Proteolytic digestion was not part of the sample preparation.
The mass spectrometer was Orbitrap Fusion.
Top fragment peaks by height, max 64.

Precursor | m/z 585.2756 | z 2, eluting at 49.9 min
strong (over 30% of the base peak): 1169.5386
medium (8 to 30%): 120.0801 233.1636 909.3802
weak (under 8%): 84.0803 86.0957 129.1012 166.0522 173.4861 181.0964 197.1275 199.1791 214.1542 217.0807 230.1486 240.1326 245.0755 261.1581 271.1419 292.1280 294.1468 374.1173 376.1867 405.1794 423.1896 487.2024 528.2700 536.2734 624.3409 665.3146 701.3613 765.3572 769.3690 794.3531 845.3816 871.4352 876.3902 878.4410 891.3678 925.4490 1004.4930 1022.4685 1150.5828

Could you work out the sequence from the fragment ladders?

The neutral mass of the precursor (m/z 585.2756, 2+) is 1168.537 Da.

y series (read from the C-terminus; start 19.018, water plus a proton):
y1 166.0522: +147.0344 = M(+15.99)
y2 294.1468: +128.0946 = K
y3 423.1896: +129.0428 = E
y4 536.2734: +113.0838 = L/I
y5 665.3146: +129.0412 = E
y6 794.3531: +129.0385 = E
y7 909.3802: +115.0271 = D
y8 1022.4685: +113.0883 = L/I
Remainder from the last y ion to MH+: 147.08 = F

b ions in order from the N-terminus, measured from a proton (1.007):
b2 261.1581: +260.1508 = a gap consistent with F + L/I
b3 376.1867: +115.0286 = D
b? 876.3902: +500.2035 = a stretch that the mass alone does not identify
b? 1004.4930: +128.1028 = K
Last b ion to whole peptide (MH+, less water): 147.04 = M(+15.99)

The spectrum is assigned to FIDEELEKM(+15.99), calculated mass 1168.532 Da. The masses do not tell L from I, so that choice is not read from the ladders.

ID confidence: firm
What each peak is: {"84.0803": "immonium K-NH3", "86.0957": "immonium L/I", "120.0801": "immonium F", "166.0522": "y1", "230.1486": "y2-CH4SO", "233.1636": "a2", "261.1581": "b2", "294.1468": "y2", "374.1173": "int(DEE)", "376.1867": "b3", "405.1794": "y3-H2O", "423.1896": "y3", "487.2024": "int(IDEE)", "536.2734": "y4", "665.3146": "y5", "794.3531": "y6", "845.3816": "y7-CH4SO", "876.3902": "b7", "891.3678": "y7-H2O", "909.3802": "y7", "1004.4930": "b8", "1022.4685": "y8", "1169.5386": "precursor"}